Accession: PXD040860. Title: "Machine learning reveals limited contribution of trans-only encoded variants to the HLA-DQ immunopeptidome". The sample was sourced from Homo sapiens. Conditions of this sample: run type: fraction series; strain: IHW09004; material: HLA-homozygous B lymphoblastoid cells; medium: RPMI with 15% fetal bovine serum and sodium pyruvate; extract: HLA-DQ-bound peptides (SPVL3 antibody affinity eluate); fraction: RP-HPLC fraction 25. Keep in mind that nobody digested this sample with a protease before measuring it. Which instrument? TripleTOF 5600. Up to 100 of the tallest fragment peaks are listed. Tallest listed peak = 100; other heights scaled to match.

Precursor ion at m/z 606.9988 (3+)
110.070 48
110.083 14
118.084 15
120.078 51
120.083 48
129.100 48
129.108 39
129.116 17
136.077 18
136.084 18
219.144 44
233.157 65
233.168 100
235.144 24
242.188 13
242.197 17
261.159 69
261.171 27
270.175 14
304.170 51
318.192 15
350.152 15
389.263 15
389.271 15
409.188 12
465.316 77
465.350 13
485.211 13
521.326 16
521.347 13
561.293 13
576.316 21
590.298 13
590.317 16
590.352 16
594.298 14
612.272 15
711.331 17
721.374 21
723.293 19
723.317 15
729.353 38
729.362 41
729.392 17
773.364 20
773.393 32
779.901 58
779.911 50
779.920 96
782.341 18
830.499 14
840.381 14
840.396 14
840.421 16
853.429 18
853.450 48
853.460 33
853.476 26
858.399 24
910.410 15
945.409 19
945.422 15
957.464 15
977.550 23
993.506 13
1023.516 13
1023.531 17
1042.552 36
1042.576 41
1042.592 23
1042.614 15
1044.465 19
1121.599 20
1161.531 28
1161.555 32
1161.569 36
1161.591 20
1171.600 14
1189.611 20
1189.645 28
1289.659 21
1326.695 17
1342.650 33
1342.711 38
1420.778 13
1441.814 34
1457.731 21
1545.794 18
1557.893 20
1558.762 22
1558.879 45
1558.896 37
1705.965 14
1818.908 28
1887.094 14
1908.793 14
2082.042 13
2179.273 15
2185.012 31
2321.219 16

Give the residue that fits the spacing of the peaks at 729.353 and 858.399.
The distance between the peaks is 129.046, which fits the residue mass of glutamate (E), 129.043.

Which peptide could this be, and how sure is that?
IFGVIKGFVEPDHYVV (near certain, 99%)

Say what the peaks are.
* 110.070 = immonium H
* 118.084 = y_1
* 120.083 = immonium F
* 136.077 = immonium Y
* 233.168 = a_2
* 261.159 = b_2
* 304.170 = internal FGV
* 612.272 = internal PDHYV
* 711.331 = y_6-H2O
* 729.353 = y_6
* 779.920 = y_14 2+
* 840.396 = y_7-H2O
* 853.450 = y_15 2+
* 858.399 = y_7
* 957.464 = y_8
* 1161.555 = y_10
* 1289.659 = y_11

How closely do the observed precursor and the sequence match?
Expected m/z 606.9978; deviation +1.6 ppm.

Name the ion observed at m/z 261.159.
m/z 261.159 represents b_2, namely the first 2 residues (IF), charge 1+.

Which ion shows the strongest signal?
Peak at m/z 233.168, assigned a_2: the first 2 residues (IF), charge 1+, minus CO.

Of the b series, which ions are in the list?
b2.